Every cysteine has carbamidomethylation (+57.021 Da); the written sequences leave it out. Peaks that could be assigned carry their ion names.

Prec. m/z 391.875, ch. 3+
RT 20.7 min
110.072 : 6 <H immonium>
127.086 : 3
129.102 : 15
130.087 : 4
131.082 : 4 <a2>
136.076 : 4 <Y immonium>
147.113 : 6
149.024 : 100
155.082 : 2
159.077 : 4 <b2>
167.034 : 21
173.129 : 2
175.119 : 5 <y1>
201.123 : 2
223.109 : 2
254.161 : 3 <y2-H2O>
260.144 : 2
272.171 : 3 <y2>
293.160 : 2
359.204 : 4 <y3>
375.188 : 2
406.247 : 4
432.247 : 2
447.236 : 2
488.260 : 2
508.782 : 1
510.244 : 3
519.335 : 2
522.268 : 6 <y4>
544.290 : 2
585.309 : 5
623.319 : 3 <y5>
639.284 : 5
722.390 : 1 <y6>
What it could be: {"TGHRVTYSPR": 0.99}
Mods: none; Elemental formula: C50H80N18O15; Matched intensity: 18%; Protein's organism: Homo sapiens; Observed mass: 1172.603 Da; Residues whose order the peaks leave open: T1-G2, H3-R4

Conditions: The sample is from Homo sapiens. The peptides result from digestion with trypsin. Fragmentation mode: HCD.